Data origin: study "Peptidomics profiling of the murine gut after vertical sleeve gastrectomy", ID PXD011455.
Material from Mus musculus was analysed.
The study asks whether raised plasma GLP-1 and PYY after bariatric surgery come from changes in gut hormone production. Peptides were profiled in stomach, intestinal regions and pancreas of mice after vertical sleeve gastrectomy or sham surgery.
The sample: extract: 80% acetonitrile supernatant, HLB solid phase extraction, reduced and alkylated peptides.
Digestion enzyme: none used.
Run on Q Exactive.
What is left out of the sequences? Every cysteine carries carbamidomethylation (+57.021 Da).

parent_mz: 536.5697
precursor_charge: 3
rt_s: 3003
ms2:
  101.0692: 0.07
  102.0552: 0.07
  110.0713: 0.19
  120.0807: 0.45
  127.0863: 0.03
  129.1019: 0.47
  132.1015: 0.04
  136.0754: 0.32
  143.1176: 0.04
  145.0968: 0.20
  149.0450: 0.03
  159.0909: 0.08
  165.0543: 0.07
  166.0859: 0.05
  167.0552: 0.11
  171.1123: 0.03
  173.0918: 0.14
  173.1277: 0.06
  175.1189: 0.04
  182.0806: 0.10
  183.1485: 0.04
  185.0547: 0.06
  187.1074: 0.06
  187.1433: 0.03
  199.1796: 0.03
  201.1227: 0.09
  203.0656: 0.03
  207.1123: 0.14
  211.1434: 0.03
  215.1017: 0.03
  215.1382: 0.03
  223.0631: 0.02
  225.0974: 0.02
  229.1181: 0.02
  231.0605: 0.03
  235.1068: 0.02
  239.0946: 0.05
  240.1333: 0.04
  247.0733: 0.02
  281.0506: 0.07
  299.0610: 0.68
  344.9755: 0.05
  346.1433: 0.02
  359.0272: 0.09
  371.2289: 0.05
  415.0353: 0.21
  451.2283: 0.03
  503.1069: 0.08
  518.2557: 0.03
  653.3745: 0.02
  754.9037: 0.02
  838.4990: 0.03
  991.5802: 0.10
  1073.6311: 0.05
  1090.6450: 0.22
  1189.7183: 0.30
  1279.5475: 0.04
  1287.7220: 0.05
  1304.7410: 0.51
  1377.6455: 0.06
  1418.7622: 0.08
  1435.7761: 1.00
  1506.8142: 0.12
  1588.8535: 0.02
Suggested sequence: DDMEKIWHHSFY
Posterior probability: 0.70
Observed mass: 1606.687 Da
Fragment assignments:
182.0806	y1
1377.6455	y10
231.0605	b2
1279.5475	b10
203.0656	a2
102.0552	E immonium
110.0713	H immonium
120.0807	F immonium
136.0754	Y immonium
159.0909	W immonium